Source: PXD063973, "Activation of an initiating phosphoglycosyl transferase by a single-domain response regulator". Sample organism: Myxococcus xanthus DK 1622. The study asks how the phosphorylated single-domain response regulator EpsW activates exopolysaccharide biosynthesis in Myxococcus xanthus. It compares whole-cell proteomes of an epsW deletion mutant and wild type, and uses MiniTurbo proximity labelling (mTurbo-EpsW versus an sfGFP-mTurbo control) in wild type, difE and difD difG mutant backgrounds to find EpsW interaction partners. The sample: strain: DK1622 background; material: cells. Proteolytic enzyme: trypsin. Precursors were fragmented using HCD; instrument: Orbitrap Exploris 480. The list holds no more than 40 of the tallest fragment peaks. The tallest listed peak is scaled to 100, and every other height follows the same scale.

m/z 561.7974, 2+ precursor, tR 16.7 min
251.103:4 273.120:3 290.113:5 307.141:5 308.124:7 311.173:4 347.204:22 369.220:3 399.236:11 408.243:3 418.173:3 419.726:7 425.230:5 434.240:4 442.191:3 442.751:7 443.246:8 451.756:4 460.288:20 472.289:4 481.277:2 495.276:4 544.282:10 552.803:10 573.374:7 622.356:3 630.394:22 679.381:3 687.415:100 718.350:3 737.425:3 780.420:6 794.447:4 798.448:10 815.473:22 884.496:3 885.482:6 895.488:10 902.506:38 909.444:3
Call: GYSQGGLITAR
Chance of being right: 99%
Modified residues: none
Precursor error: -2.4 ppm
Intensity explained: 76%
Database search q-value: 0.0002
Precursor neutral mass: 1121.580 Da
Peptide ends: one end was not made by the enzyme
Interpreted peaks: 347.204 y3, 460.288 y4, 573.374 y5, 630.394 y6, 687.415 y7, 815.473 y8, 408.243 y8++, 902.506 y9, 451.756 y9++, 308.124 b3, 798.448 y8-NH3, 399.236 y8-H2O++, 884.496 y9-H2O, 885.482 y9-NH3, 442.751 y9-H2O++, 443.246 y9-NH3++, 290.113 b3-H2O, 418.173 b4-H2O, 251.103 YS internal, 273.120 SQG internal